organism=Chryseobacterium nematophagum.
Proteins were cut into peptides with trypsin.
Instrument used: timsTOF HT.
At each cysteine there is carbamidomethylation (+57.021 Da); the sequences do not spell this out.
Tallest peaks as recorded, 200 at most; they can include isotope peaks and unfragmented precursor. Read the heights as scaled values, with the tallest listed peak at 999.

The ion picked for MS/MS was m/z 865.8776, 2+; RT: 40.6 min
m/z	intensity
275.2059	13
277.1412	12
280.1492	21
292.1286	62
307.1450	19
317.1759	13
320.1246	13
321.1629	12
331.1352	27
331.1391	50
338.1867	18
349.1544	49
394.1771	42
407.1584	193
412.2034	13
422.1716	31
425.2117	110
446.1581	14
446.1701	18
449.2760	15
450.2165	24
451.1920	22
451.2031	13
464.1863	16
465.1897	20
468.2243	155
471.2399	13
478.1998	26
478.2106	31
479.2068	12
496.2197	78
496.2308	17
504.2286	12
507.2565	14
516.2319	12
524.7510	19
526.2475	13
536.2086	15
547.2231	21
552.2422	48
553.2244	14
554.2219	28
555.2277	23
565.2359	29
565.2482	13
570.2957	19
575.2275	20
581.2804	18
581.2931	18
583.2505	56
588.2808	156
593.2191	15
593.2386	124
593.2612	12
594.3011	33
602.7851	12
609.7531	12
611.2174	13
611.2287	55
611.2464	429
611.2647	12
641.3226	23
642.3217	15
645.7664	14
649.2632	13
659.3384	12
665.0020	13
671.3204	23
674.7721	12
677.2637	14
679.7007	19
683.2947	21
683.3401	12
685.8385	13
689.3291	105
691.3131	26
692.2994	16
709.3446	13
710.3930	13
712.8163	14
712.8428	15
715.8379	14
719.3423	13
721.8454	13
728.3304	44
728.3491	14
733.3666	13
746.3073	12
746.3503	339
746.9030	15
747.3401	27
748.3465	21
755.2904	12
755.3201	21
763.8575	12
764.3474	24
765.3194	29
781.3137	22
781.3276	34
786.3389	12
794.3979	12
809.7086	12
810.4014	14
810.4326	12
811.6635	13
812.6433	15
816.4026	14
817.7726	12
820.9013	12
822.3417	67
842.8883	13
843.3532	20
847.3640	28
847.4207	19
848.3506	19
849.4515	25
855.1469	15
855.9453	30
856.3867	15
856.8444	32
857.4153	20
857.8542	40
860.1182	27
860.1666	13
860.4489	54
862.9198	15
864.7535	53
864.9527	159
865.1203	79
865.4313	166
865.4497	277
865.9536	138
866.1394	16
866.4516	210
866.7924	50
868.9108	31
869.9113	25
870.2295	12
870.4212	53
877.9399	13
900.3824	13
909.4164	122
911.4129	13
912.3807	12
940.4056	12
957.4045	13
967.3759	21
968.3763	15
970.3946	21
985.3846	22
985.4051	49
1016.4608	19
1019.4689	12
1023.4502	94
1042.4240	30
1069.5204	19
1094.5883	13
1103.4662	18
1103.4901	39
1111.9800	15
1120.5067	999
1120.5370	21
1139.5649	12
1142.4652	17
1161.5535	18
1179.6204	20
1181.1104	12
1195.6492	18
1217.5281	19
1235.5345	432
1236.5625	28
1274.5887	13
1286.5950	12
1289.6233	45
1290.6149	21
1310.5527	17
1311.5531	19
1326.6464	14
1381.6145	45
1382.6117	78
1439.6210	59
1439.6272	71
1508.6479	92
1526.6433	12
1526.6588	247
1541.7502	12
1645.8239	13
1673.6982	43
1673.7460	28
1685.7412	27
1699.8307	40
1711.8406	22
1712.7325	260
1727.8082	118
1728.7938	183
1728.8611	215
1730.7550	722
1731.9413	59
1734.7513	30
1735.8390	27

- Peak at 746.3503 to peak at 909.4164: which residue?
  They sit 163.0661 apart, and that matches tyrosine (Y) (residue mass 163.0633).

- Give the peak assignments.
    292.1286 b3
  320.1246 internal GFD
  331.1391 b4-H2O
  338.1867 y2
  349.1544 b4
  407.1584 internal SGFD
  425.2117 y3
  468.2243 a5
  478.2106 b5-H2O
  496.2197 b5
  552.2422 y9-NH3++
  583.2505 a6
  588.2808 y4
  593.2386 b6-H2O
  609.7531 y10-NH3++
  611.2464 b6
  671.3204 y5-H2O
  683.2947 y11-NH3++
  689.3291 y5
  728.3304 y6-H2O
  746.3503 y6
  755.3201 y13-NH3++
  822.3417 b8
  909.4164 y7
  967.3759 b9-H2O
  968.3763 b9-H2O iso1
  985.4051 b9
  1023.4502 y8
  1042.4240 b10
  1103.4901 y9-NH3
  1120.5067 y9
  1217.5281 y10-H2O
  1235.5345 y10
  1382.6117 y11
  1439.6210 y12
  1508.6479 y13-H2O
  1526.6588 y13
  1673.7460 y14
  1730.7550 precursor

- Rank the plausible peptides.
  GFSGFDPNYGTYSYR (prob. 0.99)

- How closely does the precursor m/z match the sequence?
  Since the calculated m/z is 865.8759, the error works out to +2.0 ppm.

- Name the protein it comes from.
  TonB-dependent receptor (D1632_16380, A0A3M7L656), residues 270 to 284 (shared; other genes: 1).

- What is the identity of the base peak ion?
  m/z 1120.5067 is due to y9, that is, the last 9 residues (PNYGTYSYR), charge 1+.

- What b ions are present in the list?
  b3, b4, b5, b6, b8, b9 and b10.